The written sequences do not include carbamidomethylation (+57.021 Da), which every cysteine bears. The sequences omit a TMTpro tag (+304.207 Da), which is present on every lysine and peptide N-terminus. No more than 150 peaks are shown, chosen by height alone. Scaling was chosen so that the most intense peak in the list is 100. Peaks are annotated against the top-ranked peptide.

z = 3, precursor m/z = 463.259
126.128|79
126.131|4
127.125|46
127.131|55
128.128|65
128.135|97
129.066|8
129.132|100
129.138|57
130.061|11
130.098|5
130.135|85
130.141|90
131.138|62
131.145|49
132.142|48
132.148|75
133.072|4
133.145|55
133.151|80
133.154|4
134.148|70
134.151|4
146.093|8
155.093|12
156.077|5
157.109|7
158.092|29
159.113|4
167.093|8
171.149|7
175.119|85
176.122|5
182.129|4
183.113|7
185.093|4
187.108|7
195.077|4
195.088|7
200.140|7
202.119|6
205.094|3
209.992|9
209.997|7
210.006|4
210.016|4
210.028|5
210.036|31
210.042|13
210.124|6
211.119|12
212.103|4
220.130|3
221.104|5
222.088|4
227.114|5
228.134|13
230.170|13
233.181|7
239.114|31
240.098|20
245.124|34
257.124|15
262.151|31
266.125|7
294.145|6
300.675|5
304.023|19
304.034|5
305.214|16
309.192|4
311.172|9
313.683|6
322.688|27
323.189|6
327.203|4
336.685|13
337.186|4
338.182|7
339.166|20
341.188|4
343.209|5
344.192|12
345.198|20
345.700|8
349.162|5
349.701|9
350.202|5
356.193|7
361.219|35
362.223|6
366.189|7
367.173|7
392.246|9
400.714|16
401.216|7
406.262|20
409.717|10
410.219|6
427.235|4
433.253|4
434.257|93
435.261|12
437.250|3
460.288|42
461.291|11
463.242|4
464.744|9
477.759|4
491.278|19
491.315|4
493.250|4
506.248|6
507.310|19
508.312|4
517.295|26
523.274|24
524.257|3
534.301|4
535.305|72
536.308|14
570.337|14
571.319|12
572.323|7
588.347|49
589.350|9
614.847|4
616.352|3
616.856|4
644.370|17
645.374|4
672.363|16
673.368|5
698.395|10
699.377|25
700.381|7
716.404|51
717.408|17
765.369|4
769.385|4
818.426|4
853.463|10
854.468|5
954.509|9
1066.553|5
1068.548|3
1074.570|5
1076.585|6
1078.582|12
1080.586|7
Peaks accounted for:
175.119  y1
262.151  y2
361.219  y3
460.288  y4
588.347  y5
716.404  y6
853.463  y7
427.235  y7²⁺
954.509  y8
477.759  y8²⁺
434.257  b1
535.305  b2
672.363  b3
336.685  b3²⁺
400.714  b4²⁺
157.109  y1-H2O
158.092  y1-NH3
245.124  y2-NH3
343.209  y3-H2O
344.192  y3-NH3
570.337  y5-H2O
571.319  y5-NH3
698.395  y6-H2O
699.377  y6-NH3
349.701  y6-H2O²⁺
517.295  b2-H2O
406.262  a1
507.310  a2
644.370  a3
159.113  VS-CO internal
187.108  VS internal
200.140  QV-CO internal
211.119  TH-CO internal
221.104  TH-H2O internal
228.134  QV internal
239.114  TH internal
257.124  QQ internal
266.125  HQ internal
327.203  QVV internal
349.162  THQ-H2O internal
356.193  QQV internal
367.173  THQ internal
493.250  HQQV internal
305.214  intact tag
126.128  reporter
126.131  reporter
127.125  reporter
127.131  reporter
128.128  reporter
128.135  reporter
129.132  reporter
129.138  reporter
130.135  reporter
130.141  reporter
131.138  reporter
131.145  reporter
132.142  reporter
132.148  reporter
133.145  reporter
133.151  reporter
133.154  reporter
134.148  reporter
134.151  reporter
176.122  y1 M+1
337.186  b3²⁺ M+1
350.202  y6-H2O²⁺ M+1
362.223  y3 M+1
401.216  b4²⁺ M+1
435.261  b1 M+1
461.291  y4 M+1
508.312  a2 M+1
536.308  b2 M+1
572.323  y5-NH3 M+1
589.350  y5 M+1
645.374  a3 M+1
673.368  b3 M+1
700.381  y6-NH3 M+1
717.408  y6 M+1
854.468  y7 M+1
Matches:
* ETHQQVVSR: 99%
Elemental formula: C52[13C]7H99N17[15N]2O19
Precursor neutral mass: 1386.755 Da
Residues the ladder does not order: none

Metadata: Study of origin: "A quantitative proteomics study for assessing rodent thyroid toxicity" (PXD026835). organism=Rattus norvegicus. Male Wistar rats were fed the direct thyroid toxicant propylthiouracil or the indirect toxicant phenytoin at two doses for 2 or 4 weeks, or 4 weeks plus 2 weeks recovery, with vehicle-diet controls, to study thyroid toxicity by multi-omics. Liver and thyroid proteomes were measured in TMTpro 16-plex mixes, each combining treatment groups, controls and a pooled reference. The runs here are the two fractions of one liver TMT mix. The sample: strain: Wistar (RjHan:WI), male; material: liver; fraction: 2. The protein sample was treated with trypsin for digestion. How were the spectra acquired? On Q Exactive HF, using HCD.